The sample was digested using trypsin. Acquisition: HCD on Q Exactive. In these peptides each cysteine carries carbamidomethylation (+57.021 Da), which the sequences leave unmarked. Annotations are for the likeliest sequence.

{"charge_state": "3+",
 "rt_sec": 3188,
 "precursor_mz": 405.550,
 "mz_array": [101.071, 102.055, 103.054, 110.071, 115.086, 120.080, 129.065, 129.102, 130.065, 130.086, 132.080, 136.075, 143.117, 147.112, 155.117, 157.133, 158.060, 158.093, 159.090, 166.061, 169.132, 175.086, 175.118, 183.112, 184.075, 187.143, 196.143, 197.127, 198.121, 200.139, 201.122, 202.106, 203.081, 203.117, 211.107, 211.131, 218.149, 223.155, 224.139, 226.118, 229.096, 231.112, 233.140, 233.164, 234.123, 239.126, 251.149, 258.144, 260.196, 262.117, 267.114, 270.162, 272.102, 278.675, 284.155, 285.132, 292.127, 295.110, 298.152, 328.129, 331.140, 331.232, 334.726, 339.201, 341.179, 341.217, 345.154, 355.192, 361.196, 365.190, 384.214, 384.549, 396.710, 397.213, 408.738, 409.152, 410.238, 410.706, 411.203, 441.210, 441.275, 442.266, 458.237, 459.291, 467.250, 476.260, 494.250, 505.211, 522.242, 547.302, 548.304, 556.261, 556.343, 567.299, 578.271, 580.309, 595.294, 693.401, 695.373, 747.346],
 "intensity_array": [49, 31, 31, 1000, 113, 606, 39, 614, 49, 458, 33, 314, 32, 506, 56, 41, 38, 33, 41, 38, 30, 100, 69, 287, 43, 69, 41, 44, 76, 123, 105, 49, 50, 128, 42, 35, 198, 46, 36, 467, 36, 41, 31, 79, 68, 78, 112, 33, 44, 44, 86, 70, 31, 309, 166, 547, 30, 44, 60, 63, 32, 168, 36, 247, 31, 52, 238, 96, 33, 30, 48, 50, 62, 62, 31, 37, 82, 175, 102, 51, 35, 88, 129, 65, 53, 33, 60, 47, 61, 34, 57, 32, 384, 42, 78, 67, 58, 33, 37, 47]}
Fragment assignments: 101.071 = immonium Q, 110.071 = immonium H, 120.080 = immonium F, 129.102 = y1-H2O, 130.086 = y1-NH3, 147.112 = y1, 200.139 = y2-H2O, 201.122 = y2-NH3, 218.149 = y2, 231.112 = b2-CH4SO, 267.114 = a2, 270.162 = y5-NH3^2, 278.675 = y5^2, 295.110 = b2, 331.232 = y3, 339.201 = PQL internal, 345.154 = b3-CH4SO, 365.190 = NLH internal, 384.214 = parent-CH4SO^3, 384.549 = parent-CH4SO^3 13C, 409.152 = b3, 410.238 = PQLA internal, 442.266 = y4-NH3, 458.237 = b4-CH4SO, 459.291 = y4, 476.260 = LHPQ internal, 505.211 = b4-NH3, 556.343 = y5, 595.294 = b5-CH4SO, 693.401 = y6
Candidates, best first:
1. M(+15.99)FNLHPQLAK, probability 0.99
Modified residues: oxidation on M1
Molecular formula: C55H87N15O14S
Calculated mass: 1213.6278 Da
Matched intensity: 53%
Bond coverage: 8 of 9
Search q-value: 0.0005